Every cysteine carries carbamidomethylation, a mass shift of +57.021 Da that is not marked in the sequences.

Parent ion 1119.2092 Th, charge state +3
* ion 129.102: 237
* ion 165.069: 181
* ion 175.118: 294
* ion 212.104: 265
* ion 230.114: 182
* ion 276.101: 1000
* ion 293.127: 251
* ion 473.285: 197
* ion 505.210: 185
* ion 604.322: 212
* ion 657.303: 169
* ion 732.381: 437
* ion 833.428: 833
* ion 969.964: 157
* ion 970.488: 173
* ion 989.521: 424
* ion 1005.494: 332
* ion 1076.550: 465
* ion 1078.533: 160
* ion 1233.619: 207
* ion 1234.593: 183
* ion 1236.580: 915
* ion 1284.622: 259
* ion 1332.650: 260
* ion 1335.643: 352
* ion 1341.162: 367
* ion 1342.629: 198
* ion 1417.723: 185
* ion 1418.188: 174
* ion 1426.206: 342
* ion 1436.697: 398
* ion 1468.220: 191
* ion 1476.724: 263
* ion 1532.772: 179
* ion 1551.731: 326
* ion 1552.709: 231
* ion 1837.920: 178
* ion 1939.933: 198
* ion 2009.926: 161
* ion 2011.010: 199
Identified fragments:
y1 +R 175.12
y4 +NLA 473.29
y5 +M 604.32
y7 +GA 732.38
y8 +T 833.43
y10 +GV 989.52
y11 +S 1076.55
y12 +C 1236.58
y13 +V 1335.64
y14 +T 1436.70
y15 +D 1551.73
y19++ 969.96
y20++ +A 1005.49
y24++ 1233.62
y26++ +NT 1341.16
y28++ +GL 1426.21
y29++ +T 1476.72
b3 +GAM(+15.99) 276.10
b5 +QT 505.21
y26-NH3++ 1332.65
y29-NH3++ 1468.22
b3-CH4SO 212.10
b7-H2O 657.30
internal QT 230.11
Leading candidate: GAM(+15.99)QTGLNTTQNIATGTKDTVCSGVTGAMNLAR (0.99)
Modified residues: oxidation on M3
Precursor mass error: +2.7 ppm
Protein: Perilipin-4 (PLIN4, Q96Q06)
Residues: 416-448
Measured neutral mass: 3354.606 Da

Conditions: Species: Homo sapiens. Recorded for this sample: material: breast tumour tissue (FFPE) spiked with super-SILAC mix. enzyme=trypsin. Precursor fragmentation: HCD.